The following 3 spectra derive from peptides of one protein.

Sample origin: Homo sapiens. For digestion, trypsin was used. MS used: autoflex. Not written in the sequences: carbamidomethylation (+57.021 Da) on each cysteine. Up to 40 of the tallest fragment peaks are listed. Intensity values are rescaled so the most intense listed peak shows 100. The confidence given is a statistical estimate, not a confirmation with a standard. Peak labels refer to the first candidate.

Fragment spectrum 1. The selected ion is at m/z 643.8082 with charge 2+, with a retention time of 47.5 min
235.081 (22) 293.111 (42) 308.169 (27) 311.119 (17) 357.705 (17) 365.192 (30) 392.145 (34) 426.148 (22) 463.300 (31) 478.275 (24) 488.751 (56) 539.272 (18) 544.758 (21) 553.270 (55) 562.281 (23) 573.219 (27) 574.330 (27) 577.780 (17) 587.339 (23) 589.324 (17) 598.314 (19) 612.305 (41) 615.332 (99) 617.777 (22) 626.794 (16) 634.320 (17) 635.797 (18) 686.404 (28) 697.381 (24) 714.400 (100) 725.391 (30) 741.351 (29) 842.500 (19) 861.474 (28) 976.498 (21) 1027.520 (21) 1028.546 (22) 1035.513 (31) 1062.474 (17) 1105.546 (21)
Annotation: y2 311.119, y3 426.148, y4 573.219, y8 1035.513, b3 365.192, b4 478.275, b5 615.332, b5²⁺ 308.169, b6 714.400, b6²⁺ 357.705, b7 861.474, b8 976.498, b8²⁺ 488.751, b9 1105.546, b9²⁺ 553.270, y2-H2O 293.111, y9-H2O²⁺ 577.780, b2-NH3 235.081, b5-NH3 598.314, b6-NH3 697.381, b9-NH3²⁺ 544.758, a5 587.339, a6 686.404, internal FDE 392.145, internal LLHV 463.300
Ranking:
1) NHLLHVFDEY 0.99

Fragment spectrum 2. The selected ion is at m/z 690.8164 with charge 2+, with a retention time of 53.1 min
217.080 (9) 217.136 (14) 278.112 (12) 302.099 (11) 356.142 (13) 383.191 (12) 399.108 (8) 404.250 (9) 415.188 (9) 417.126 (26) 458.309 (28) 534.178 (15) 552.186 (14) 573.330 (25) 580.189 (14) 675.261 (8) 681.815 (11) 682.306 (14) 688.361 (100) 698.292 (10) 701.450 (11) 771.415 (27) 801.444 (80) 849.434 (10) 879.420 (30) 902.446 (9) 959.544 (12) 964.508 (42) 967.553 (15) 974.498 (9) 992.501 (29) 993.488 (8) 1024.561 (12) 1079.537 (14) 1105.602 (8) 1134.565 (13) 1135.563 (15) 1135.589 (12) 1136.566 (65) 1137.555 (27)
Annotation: y4 458.309, y5 573.330, y6 688.361, y7 801.444, y8 964.508, y9 1079.537, y10 1136.566, b3 302.099, b4 417.126, b5 580.189, b4-H2O 399.108, b6-H2O 675.261, a2 217.080, prec-H2O²⁺ 681.815, prec-NH3²⁺ 682.306
Ranking:
1) DEGN[Deamidated]YLDDALVR 0.99

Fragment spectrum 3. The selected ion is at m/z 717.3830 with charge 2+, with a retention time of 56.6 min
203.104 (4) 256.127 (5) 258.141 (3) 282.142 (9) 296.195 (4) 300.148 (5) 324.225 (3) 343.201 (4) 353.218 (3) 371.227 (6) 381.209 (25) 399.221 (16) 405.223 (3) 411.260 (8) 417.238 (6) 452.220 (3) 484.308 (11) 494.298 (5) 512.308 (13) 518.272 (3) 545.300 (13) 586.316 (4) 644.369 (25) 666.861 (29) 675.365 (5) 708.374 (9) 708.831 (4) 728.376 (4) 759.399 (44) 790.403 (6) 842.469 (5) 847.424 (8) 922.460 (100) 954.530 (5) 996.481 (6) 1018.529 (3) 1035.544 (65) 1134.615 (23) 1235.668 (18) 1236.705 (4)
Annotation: y3 417.238, y4 545.300, y5 644.369, y6 759.399, y7 922.460, y8 1035.544, y8²⁺ 518.272, y9 1134.615, y10 1235.668, y11²⁺ 666.861, b4 399.221, b5 512.308, b6 675.365, b7 790.403, y8-NH3 1018.529, b3-H2O 282.142, b4-H2O 381.209, b5-H2O 494.298, a4 371.227, a5 484.308, prec-H2O²⁺ 708.374, internal PTVL 411.260
Ranking:
1) TPTVLYDVQELR 0.99

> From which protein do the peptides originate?
Annexin A4 (ANXA4, P09525).

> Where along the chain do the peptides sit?
TPTVLYDVQELR (85-96), DEGNYLDDALVR (161-172), NHLLHVFDEY (203-212).

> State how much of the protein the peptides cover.
They account for 34 of the protein's 319 residues (11%).